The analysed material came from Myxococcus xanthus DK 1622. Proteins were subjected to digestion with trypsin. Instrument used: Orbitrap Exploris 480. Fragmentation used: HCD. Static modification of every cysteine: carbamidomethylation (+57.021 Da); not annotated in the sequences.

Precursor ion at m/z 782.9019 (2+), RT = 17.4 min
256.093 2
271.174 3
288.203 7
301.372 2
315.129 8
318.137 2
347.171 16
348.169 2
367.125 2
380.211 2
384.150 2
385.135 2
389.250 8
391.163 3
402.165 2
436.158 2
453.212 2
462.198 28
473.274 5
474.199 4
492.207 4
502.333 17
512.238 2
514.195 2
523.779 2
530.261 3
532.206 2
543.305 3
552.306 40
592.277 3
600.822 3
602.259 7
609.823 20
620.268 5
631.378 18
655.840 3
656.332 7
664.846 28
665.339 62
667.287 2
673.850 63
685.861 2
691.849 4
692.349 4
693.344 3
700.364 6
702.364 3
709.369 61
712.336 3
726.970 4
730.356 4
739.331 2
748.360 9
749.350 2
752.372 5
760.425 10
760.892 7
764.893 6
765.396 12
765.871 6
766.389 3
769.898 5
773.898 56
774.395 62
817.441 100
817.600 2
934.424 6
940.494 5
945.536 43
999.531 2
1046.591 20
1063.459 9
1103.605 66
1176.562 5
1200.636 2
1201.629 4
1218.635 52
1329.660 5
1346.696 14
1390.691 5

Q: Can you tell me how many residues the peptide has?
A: Its length is 14 residues.

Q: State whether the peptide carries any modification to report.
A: Negative.

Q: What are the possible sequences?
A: FAQDGTKGEELTLR - 0.99

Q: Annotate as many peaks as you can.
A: y7 817.441; y10 1103.605; y12 2+ 673.850; precursor-NH3 2+ 774.395; y12-NH3 2+ 665.339; y13 2+ 709.369; precursor-H2O 2+ 773.898; y11 1218.635; y8 945.536; y10 2+ 552.306; y12-H2O 2+ 664.846; b4 462.198; y11 2+ 609.823; y9 1046.591; y5 631.378; y4 502.333; b3 347.171; y12 1346.696; y6 760.425; b10 1063.459; b7 748.360; y3 389.250; internal AQD 315.129; y2 288.203; b6-H2O 602.259; y13-H2O 2+ 700.364; b9 934.424; b6 620.268; b11 1176.562; y8 2+ 473.274; y12-NH3 1329.660; b13 1390.691; b7-H2O 730.356; y2-NH3 271.174; y10-H2O 2+ 543.305; y11-H2O 2+ 600.822; a6 592.277; y11-H2O 1200.636; internal QDGT 402.165

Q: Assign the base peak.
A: mz=817.441; ion=y7; description=the last 7 residues (GEELTLR), charge 1+

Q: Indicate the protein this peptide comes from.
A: GTPase Obg (obg, Q1DC95), residues 140 to 153.

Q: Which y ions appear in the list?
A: y2, y3, y4, y5, y6, y7, y8, y9, y10, y11, y12 and y13.

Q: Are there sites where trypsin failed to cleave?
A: 1 missed, following K7.